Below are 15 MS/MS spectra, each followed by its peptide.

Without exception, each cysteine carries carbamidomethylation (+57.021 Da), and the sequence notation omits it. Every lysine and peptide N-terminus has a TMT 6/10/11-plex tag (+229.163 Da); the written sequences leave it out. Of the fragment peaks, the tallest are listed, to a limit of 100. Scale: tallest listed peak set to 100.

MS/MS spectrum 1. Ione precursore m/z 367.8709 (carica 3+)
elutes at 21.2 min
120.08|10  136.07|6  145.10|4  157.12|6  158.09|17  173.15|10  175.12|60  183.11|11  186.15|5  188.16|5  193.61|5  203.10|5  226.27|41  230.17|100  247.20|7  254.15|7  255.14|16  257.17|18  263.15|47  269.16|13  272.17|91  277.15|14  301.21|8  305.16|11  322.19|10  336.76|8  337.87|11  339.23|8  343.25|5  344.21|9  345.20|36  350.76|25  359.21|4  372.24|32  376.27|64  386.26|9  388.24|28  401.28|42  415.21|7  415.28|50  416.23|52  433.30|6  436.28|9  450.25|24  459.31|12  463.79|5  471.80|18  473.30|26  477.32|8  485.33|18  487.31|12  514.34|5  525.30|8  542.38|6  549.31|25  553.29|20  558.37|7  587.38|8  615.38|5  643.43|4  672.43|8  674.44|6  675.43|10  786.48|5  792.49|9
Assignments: 175.12 (y1 +R) | 322.19 (y2 +F) | 450.25 (y3 +Q) | 549.31 (y4 +V) | 345.20 (b1 +D) | 416.23 (b2 +A) | 553.29 (b3 +H) | 277.15 (b3^2+) | 158.09 (y1-NH3) | 305.16 (y2-NH3) | 388.24 (a2) | 525.30 (a3) | 120.08 (imm(F)) | 230.17 (intact tag)
Candidates:
1. DAHVQFR - 99%

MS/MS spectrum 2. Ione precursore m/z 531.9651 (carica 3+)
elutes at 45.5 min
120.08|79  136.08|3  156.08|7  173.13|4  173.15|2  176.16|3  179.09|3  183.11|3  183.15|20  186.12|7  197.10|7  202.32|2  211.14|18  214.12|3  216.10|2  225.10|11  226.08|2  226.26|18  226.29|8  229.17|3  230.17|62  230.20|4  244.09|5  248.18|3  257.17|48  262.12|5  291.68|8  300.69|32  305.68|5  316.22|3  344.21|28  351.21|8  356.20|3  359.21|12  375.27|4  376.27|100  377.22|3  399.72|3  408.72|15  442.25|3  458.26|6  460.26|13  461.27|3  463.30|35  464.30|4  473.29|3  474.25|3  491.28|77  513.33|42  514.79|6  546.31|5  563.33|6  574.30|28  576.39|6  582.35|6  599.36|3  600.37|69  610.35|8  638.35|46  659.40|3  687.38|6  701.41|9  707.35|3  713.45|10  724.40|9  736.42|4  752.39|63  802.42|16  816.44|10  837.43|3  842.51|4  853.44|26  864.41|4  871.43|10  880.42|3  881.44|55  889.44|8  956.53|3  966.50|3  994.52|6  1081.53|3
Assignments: 376.27 (y1 +K) | 513.33 (y2 +H) | 257.17 (y2^2+) | 600.37 (y3 +S) | 300.69 (y3^2+) | 713.45 (y4 +L) | 956.53 (y6 +NE) | 344.21 (b1 +N) | 491.28 (b2 +F) | 638.35 (b3 +F) | 752.39 (b4 +N) | 881.44 (b5 +E) | 994.52 (b6 +L) | 582.35 (y3-H2O) | 291.68 (y3-H2O^2+) | 864.41 (b5-NH3) | 316.22 (a1) | 610.35 (a3) | 724.40 (a4) | 853.44 (a5) | 197.10 (SH-CO internal) | 216.10 (NE-CO internal) | 225.10 (SH internal) | 226.08 (NE-H2O internal) | 244.09 (NE internal) | 262.12 (FN internal) | 120.08 (imm(F)) | 230.17 (intact tag)
Candidates:
1. NFFNELSHK - 99%

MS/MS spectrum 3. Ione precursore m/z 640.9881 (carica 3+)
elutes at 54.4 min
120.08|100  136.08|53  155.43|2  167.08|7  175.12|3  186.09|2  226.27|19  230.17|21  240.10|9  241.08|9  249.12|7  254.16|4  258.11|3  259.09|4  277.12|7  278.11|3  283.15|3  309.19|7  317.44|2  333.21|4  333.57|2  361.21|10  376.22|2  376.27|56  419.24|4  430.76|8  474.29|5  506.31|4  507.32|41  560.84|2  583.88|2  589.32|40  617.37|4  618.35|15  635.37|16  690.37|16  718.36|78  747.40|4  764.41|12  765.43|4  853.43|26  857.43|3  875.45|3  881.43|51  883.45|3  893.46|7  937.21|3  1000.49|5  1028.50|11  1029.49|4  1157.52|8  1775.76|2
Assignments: 376.27 (y1 +K) | 507.32 (y2 +M) | 254.16 (y2^2+) | 635.37 (y3 +Q) | 764.41 (y4 +E) | 893.46 (y5 +E) | 361.21 (b1 +M) | 474.29 (b2 +L) | 589.32 (b3 +D) | 718.36 (b4 +E) | 881.43 (b5 +Y) | 1028.50 (b6 +F) | 1157.52 (b7 +E) | 618.35 (y3-NH3) | 875.45 (y5-H2O) | 333.21 (a1) | 690.37 (a4) | 853.43 (a5) | 1000.49 (a6) | 240.10 (EQ-H2O internal) | 241.08 (EE-H2O internal) | 249.12 (FE-CO internal) | 258.11 (EQ internal) | 259.09 (EE internal) | 277.12 (FE internal) | 120.08 (imm(F)) | 136.08 (imm(Y)) | 230.17 (intact tag)
Candidates:
1. MLDEYFEEQMK - 99%

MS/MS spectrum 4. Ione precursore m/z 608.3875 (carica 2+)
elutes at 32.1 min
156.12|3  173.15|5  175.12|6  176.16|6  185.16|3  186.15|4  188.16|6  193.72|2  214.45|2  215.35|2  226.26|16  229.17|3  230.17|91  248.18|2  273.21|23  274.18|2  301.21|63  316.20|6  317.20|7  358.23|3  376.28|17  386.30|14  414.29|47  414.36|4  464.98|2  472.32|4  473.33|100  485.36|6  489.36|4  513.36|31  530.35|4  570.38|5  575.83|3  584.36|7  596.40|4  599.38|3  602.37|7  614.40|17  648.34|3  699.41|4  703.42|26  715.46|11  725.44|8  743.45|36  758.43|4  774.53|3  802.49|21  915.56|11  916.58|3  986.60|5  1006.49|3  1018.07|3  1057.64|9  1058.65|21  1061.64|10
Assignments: 376.28 (y1 +K) | 473.33 (y2 +P) | 602.37 (y3 +E) | 703.42 (y4 +T) | 802.49 (y5 +V) | 301.21 (b1 +A) | 414.29 (b2 +I) | 513.36 (b3 +V) | 614.40 (b4 +T) | 743.45 (b5 +E) | 584.36 (y3-H2O) | 596.40 (b4-H2O) | 725.44 (b5-H2O) | 273.21 (a1) | 386.30 (a2) | 485.36 (a3) | 715.46 (a5) | 599.38 (parent-H2O^2+) | 230.17 (intact tag)
Candidates:
1. AIVTEPK - 99%

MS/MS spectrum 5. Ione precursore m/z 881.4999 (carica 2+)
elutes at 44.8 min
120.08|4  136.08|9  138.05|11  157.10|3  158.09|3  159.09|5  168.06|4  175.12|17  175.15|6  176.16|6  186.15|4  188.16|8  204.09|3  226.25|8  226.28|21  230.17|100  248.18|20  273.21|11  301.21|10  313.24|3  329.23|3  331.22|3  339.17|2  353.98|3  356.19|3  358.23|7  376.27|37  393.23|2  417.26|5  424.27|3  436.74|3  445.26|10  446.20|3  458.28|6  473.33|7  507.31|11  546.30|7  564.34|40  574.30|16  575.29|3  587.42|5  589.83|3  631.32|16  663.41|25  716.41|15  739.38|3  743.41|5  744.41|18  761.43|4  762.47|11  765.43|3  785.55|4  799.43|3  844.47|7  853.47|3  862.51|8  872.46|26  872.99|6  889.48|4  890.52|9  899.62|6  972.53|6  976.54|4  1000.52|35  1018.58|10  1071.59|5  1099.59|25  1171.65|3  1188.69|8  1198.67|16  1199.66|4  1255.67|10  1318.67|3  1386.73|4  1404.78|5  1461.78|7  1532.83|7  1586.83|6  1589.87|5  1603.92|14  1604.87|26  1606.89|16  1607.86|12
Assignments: 376.27 (y1 +K) | 507.31 (y2 +M) | 564.34 (y3 +G) | 663.41 (y4 +V) | 762.47 (y5 +V) | 890.52 (y6 +Q) | 1018.58 (y7 +Q) | 1188.69 (y9 +GL) | 1404.78 (y11 +SE) | 1461.78 (y12 +G) | 301.21 (b1 +A) | 358.23 (b2 +G) | 445.26 (b3 +S) | 574.30 (b4 +E) | 631.32 (b5 +G) | 744.41 (b6 +L) | 872.46 (b7 +Q) | 1000.52 (b8 +Q) | 1099.59 (b9 +V) | 1198.67 (b10 +V) | 1255.67 (b11 +G) | 1386.73 (b12 +M) | 1171.65 (y9-NH3) | 273.21 (a1) | 417.26 (a3) | 546.30 (a4) | 716.41 (a6) | 844.47 (a7) | 972.53 (a8) | 872.99 (parent-NH3^2+) | 356.19 (QQV internal) | 230.17 (intact tag)
Candidates:
1. AGSEGLQQVVGMK - 99%

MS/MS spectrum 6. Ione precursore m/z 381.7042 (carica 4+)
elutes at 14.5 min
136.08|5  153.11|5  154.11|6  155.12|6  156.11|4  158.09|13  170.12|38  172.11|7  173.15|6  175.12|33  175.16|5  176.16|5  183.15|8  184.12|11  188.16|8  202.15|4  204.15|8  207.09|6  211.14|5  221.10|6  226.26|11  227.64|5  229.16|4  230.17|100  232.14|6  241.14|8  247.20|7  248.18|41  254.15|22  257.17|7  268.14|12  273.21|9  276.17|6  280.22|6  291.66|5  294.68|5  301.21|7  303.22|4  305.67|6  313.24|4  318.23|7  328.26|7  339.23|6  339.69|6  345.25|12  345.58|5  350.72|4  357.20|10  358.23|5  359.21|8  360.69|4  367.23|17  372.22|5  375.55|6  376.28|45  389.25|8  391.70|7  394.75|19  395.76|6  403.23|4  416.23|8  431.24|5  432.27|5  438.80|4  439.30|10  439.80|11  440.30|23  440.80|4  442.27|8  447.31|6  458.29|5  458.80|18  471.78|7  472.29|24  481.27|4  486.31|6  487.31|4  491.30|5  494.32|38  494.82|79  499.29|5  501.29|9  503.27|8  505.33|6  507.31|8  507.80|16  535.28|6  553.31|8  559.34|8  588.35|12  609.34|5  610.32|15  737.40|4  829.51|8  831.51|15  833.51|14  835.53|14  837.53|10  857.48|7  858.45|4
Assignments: 175.12 (y1 +R) | 276.17 (y2 +T) | 389.25 (y3 +I) | 367.23 (b1 +H) | 184.12 (b1^2+) | 481.27 (b2 +N) | 241.14 (b2^2+) | 610.32 (b3 +E) | 305.67 (b3^2+) | 158.09 (y1-NH3) | 372.22 (y3-NH3) | 472.29 (y4-CH4SO) | 737.40 (y6-CH4SO) | 339.23 (a1) | 230.17 (intact tag)
Candidates:
1. HNEIQHM[Oxidation]ITR - 90%

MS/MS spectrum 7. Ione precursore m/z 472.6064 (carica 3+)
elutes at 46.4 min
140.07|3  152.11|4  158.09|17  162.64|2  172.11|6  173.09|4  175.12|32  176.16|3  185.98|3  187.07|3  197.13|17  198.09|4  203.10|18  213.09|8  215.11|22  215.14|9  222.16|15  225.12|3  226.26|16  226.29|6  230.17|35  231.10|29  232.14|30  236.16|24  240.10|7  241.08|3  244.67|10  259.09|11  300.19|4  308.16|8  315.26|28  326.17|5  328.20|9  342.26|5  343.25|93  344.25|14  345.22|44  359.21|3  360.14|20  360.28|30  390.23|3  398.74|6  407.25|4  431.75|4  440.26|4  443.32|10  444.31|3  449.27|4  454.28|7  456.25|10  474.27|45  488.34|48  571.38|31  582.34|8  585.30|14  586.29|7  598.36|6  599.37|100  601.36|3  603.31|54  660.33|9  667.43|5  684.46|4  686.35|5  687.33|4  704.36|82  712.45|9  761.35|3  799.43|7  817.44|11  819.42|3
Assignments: 175.12 (y1 +R) | 232.14 (y2 +G) | 345.22 (y3 +I) | 474.27 (y4 +E) | 603.31 (y5 +E) | 704.36 (y6 +T) | 817.44 (y7 +L) | 343.25 (b1 +I) | 599.37 (b3 +QQ) | 712.45 (b4 +L) | 158.09 (y1-NH3) | 215.11 (y2-NH3) | 328.20 (y3-NH3) | 456.25 (y4-H2O) | 585.30 (y5-H2O) | 686.35 (y6-H2O) | 687.33 (y6-NH3) | 799.43 (y7-H2O) | 454.28 (b2-NH3) | 582.34 (b3-NH3) | 315.26 (a1) | 443.32 (a2) | 571.38 (a3) | 684.46 (a4) | 197.13 (LT-H2O internal) | 203.10 (TE-CO internal) | 213.09 (TE-H2O internal) | 215.14 (LT internal) | 231.10 (TE internal) | 241.08 (EE-H2O internal) | 259.09 (EE internal) | 360.14 (TEE internal) | 230.17 (intact tag)
Candidates:
1. IQQLTEEIGR - 99%

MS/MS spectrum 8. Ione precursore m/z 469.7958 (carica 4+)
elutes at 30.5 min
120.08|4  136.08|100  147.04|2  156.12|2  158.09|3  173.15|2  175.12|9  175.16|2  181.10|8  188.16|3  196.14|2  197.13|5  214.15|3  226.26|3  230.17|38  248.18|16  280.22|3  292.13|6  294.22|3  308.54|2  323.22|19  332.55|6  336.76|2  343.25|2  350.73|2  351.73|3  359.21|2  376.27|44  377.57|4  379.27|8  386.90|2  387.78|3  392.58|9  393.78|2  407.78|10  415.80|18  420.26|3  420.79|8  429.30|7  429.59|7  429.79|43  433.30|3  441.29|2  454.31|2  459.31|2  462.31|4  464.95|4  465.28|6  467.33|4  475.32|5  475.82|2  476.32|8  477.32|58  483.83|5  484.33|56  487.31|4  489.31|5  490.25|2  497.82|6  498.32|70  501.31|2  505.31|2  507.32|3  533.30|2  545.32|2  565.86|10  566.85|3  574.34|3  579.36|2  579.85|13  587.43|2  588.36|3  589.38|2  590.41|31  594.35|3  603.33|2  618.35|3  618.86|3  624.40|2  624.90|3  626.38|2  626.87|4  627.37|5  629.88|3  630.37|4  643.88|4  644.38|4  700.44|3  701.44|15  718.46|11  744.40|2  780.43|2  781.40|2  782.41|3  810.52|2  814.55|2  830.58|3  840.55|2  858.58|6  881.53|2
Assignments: 376.27 (y1 +K) | 477.32 (y2 +T) | 590.41 (y3 +I) | 718.46 (y4 +Q) | 881.53 (y5 +Y) | 587.43 (b1 +K) | 294.22 (b1^2+) | 379.27 (b3^2+ +LG) | 858.58 (b4 +T) | 429.79 (b4^2+) | 498.32 (b5^2+ +H) | 332.55 (b5^3+) | 579.85 (b6^2+ +Y) | 386.90 (b6^3+) | 643.88 (b7^2+ +Q) | 429.59 (b7^3+) | 701.44 (y4-NH3) | 350.73 (y4-H2O^2+) | 420.79 (b4-H2O^2+) | 489.31 (b5-H2O^2+) | 830.58 (a4) | 292.13 (YQ internal) | 136.08 (imm(Y)) | 230.17 (intact tag) | 644.38 (b7^2+ isotope)
Candidates:
1. KLGTHYQITK - 99%

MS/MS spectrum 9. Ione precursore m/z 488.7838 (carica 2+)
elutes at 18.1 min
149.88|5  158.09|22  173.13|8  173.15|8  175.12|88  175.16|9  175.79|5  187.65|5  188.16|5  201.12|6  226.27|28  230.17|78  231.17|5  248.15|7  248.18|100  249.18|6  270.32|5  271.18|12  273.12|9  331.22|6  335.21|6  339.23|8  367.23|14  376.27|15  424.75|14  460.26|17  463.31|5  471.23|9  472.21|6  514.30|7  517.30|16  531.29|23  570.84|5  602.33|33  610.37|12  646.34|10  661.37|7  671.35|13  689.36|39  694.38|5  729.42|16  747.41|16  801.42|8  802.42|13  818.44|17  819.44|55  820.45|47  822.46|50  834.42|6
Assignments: 175.12 (y1 +R) | 517.30 (y5) | 646.34 (y6 +E) | 331.22 (b1 +T) | 460.26 (b2 +E) | 531.29 (b3 +A) | 602.33 (b4 +A) | 689.36 (b5 +S) | 158.09 (y1-NH3) | 271.18 (y2-NH3) | 671.35 (b5-H2O) | 661.37 (a5) | 230.17 (intact tag)
Candidates:
1. TEAASLR - 98%

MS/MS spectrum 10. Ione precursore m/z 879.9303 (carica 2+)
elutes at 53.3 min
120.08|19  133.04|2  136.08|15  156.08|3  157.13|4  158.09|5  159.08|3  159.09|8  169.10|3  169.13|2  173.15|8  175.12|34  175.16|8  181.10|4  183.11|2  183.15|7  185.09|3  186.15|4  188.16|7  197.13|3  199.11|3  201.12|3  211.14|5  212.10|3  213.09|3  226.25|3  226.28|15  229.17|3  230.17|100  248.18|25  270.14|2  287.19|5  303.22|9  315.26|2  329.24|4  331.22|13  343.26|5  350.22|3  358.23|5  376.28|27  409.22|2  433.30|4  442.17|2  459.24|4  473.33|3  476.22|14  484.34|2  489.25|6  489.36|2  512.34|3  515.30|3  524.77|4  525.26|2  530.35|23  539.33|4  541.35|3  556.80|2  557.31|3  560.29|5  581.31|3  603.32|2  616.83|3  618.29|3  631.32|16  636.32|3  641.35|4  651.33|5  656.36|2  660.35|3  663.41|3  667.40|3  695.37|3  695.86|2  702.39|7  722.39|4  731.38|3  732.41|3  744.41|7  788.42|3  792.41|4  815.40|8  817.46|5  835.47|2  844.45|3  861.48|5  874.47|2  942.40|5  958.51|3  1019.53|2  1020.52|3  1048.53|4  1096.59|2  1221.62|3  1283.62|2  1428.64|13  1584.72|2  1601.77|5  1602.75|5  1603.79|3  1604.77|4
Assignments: 175.12 (y1 +R) | 476.22 (y3 +WD) | 942.40 (y7) | 1428.64 (y11) | 331.22 (b1 +T) | 541.35 (b3 +PL) | 817.46 (b5 +FE) | 1283.62 (b9) | 1584.72 (b11 +WD) | 158.09 (y1-NH3) | 303.22 (a1) | 120.08 (imm(F)) | 136.08 (imm(Y)) | 159.09 (imm(W)) | 230.17 (intact tag)
Candidates:
1. TPLFETYSDWDR - 90%

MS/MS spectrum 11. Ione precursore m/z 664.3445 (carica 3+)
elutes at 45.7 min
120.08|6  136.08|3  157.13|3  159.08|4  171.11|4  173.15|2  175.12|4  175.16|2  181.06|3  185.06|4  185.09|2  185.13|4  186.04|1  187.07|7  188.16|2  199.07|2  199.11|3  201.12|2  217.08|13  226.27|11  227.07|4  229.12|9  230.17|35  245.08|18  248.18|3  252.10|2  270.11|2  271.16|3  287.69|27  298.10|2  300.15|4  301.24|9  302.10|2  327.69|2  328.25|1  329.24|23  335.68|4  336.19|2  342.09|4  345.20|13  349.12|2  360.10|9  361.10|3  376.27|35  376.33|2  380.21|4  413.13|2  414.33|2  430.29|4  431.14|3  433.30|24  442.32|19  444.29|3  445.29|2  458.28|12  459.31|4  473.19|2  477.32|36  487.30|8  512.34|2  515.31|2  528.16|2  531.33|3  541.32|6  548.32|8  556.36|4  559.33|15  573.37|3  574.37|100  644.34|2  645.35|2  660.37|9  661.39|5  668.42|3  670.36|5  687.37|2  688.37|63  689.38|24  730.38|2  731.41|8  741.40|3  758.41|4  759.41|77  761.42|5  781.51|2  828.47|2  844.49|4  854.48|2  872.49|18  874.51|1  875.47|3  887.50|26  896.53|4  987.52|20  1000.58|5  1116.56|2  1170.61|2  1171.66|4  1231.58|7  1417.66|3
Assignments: 376.27 (y1 +K) | 477.32 (y2 +T) | 574.37 (y3 +P) | 287.69 (y3^2+) | 875.47 (y6 +DAD) | 345.20 (b1 +D) | 458.28 (b2 +L) | 559.33 (b3 +T) | 688.37 (b4 +E) | 759.41 (b5 +A) | 872.49 (b6 +L) | 987.52 (b7 +D) | 1116.56 (b8 +E) | 1231.58 (b9 +D) | 1417.66 (b11 +AD) | 459.31 (y2-H2O) | 556.36 (y3-H2O) | 541.32 (b3-H2O) | 670.36 (b4-H2O) | 741.40 (b5-H2O) | 854.48 (b6-H2O) | 430.29 (a2) | 531.33 (a3) | 660.37 (a4) | 731.41 (a5) | 844.49 (a6) | 157.13 (AL-CO internal) | 159.08 (DA-CO internal) | 171.11 (PT-CO internal) | 185.13 (AL internal) | 187.07 (DA internal) | 199.11 (PT internal) | 201.12 (LD-CO internal) | 217.08 (DE-CO internal) | 227.07 (DE-H2O internal) | 229.12 (LD internal) | 245.08 (DE internal) | 300.15 (ALD internal) | 302.10 (DAD internal) | 342.09 (DED-H2O internal) | 360.10 (DED internal) | 431.14 (DEDA internal) | 473.19 (LDED internal) | 230.17 (intact tag)
Candidates:
1. DLTEALDEDADPTK - 99%

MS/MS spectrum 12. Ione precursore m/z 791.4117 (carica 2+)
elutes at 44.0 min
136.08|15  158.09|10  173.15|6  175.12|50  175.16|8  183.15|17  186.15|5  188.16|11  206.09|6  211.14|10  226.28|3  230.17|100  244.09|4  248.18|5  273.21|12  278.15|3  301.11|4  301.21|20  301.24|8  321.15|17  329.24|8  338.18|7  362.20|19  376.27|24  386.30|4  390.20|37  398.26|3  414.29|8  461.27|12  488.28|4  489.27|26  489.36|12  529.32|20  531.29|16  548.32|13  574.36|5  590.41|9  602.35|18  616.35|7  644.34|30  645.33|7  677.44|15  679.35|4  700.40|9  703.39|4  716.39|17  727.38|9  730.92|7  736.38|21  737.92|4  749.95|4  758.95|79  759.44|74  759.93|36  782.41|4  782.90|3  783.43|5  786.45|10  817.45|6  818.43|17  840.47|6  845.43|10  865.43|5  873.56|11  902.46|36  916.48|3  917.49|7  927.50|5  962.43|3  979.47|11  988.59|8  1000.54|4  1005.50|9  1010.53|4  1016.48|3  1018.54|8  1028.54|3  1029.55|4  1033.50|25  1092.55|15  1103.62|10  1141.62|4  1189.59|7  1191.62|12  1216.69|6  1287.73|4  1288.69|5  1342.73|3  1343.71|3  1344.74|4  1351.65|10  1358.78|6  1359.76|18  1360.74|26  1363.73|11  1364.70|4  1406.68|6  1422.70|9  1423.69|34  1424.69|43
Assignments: 175.12 (y1 +R) | 329.24 (b1 +V) | 489.27 (b2 +C) | 602.35 (b3 +L) | 703.39 (b4 +T) | 818.43 (b5 +D) | 917.49 (b6 +V) | 1018.54 (b7 +T) | 158.09 (y1-NH3) | 700.40 (y6-CH4SO) | 1029.55 (y9-CH4SO) | 1189.59 (y10-CH4SO) | 1000.54 (b7-H2O) | 1343.71 (b10-CH4SO) | 301.24 (a1) | 461.27 (a2) | 574.36 (a3) | 782.41 (parent-H2O^2+) | 782.90 (parent-NH3^2+) | 230.17 (intact tag)
Candidates:
1. VCLTDVTIM[Oxidation]ER - 90%
Looks chimeric with: CVLNEGMPIYR [z=2] - 338.18 (y2) | 548.32 (y4) | 679.35 (y5) | 716.39 (b4) | 736.38 (y6) | 845.43 (b5) | 902.46 (b6) | 979.47 (y8) | 1033.50 (b7) | 1092.55 (y9) | 1191.62 (y10)

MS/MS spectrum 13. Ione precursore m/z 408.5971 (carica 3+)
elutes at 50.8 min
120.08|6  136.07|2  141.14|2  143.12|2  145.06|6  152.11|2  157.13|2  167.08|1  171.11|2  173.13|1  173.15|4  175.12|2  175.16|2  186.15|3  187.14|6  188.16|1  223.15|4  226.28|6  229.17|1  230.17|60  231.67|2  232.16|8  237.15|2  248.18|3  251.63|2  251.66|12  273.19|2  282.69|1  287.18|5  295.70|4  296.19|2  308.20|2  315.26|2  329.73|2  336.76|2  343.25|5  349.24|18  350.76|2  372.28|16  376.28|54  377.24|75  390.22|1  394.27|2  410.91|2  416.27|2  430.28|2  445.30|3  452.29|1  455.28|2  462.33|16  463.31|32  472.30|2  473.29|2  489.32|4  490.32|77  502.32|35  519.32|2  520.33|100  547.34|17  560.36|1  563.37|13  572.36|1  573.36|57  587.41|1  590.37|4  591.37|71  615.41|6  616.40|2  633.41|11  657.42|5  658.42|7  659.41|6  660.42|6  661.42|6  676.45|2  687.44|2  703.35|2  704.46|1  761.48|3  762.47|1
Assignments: 376.28 (y1 +K) | 463.31 (y2 +S) | 232.16 (y2^2+) | 520.33 (y3 +G) | 633.41 (y4 +L) | 377.24 (b1 +F) | 490.32 (b2 +L) | 591.37 (b3 +T) | 704.46 (b4 +L) | 761.48 (b5 +G) | 445.30 (y2-H2O) | 223.15 (y2-H2O^2+) | 502.32 (y3-H2O) | 251.66 (y3-H2O^2+) | 615.41 (y4-H2O) | 308.20 (y4-H2O^2+) | 573.36 (b3-H2O) | 349.24 (a1) | 462.33 (a2) | 563.37 (a3) | 143.12 (LG-CO internal) | 145.06 (GS internal) | 171.11 (LG internal) | 120.08 (imm(F)) | 230.17 (intact tag)
Candidates:
1. FLTLGSK - 99%

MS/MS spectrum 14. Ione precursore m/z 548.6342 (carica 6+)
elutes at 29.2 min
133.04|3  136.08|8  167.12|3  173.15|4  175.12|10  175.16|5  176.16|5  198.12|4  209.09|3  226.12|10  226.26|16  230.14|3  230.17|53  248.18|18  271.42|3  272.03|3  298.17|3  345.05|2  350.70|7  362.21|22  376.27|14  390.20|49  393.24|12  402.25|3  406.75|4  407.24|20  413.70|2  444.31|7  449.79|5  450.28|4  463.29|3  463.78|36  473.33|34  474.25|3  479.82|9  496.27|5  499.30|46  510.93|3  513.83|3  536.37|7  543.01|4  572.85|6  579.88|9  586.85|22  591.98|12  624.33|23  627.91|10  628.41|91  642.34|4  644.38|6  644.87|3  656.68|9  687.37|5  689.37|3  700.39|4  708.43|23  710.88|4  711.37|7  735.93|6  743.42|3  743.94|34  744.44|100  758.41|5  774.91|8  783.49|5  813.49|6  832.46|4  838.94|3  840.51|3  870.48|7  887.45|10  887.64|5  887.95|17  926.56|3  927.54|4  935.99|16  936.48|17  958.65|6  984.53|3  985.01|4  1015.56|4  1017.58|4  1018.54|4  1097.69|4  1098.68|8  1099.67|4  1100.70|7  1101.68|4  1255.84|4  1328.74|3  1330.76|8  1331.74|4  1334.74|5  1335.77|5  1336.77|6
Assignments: 175.12 (y1 +R) | 870.48 (y10) | 642.34 (y13^2+ +QER) | 710.88 (y14^2+ +H) | 474.25 (y14^3+) | 774.91 (y15^2+ +Q) | 838.94 (y16^2+ +Q) | 887.45 (y17^2+ +P) | 591.98 (y17^3+) | 935.99 (y18^2+ +P) | 624.33 (y18^3+) | 984.53 (y19^2+ +P) | 656.68 (y19^3+) | 700.39 (b5) | 350.70 (b5^2+) | 813.49 (b6 +I) | 407.24 (b6^2+) | 926.56 (b7 +L) | 463.78 (b7^2+) | 499.30 (b8^2+ +A) | 226.12 (PGA internal) | 230.17 (intact tag) | 887.95 (y17^2+ isotope)
Candidates:
1. RGAEGILAPQPPPPQQHQERPGAAAIGSAR - 90%

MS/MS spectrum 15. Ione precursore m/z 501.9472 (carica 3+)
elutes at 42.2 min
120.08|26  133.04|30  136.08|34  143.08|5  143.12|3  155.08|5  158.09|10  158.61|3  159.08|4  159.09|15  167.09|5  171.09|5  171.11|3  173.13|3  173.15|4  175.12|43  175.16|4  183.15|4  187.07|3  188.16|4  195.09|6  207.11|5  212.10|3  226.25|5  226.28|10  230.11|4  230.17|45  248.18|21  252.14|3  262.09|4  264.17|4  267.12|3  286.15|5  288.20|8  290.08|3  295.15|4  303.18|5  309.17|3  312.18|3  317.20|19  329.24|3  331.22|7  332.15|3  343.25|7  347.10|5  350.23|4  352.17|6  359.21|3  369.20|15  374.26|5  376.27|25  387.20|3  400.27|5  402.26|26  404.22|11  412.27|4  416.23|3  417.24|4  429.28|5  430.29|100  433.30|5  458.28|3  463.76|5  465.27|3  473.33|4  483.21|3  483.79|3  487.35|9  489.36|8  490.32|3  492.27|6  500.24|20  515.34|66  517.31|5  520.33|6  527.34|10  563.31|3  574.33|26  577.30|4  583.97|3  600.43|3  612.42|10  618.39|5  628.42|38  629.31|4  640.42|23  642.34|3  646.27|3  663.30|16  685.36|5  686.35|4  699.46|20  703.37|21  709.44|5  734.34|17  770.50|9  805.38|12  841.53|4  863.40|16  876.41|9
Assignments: 175.12 (y1 +R) | 312.18 (y2 +H) | 369.20 (y3 +G) | 500.24 (y4 +M) | 663.30 (y5 +Y) | 332.15 (y5^2+) | 734.34 (y6 +A) | 805.38 (y7 +A) | 876.41 (y8 +A) | 331.22 (b1 +T) | 402.26 (b2 +A) | 515.34 (b3 +L) | 628.42 (b4 +I) | 699.46 (b5 +A) | 770.50 (b6 +A) | 841.53 (b7 +A) | 158.09 (y1-NH3) | 295.15 (y2-NH3) | 352.17 (y3-NH3) | 483.21 (y4-NH3) | 646.27 (y5-NH3) | 374.26 (a2) | 487.35 (a3) | 600.43 (a4) | 136.08 (imm(Y)) | 230.17 (intact tag)
Candidates:
1. TALIAAAYMGHR - 99%

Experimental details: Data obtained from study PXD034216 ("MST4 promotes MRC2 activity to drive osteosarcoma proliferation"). In terms of species, the sample is from Homo sapiens. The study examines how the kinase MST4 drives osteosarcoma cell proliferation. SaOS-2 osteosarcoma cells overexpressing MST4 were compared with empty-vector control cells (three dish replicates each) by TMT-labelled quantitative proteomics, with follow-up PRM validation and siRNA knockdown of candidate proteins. The sample: strain: SaOS-2; material: osteosarcoma cells; tmt mix: MST4 overexpression and empty vector control, three replicates each. Digest: trypsin. Acquired on Orbitrap Fusion with HCD.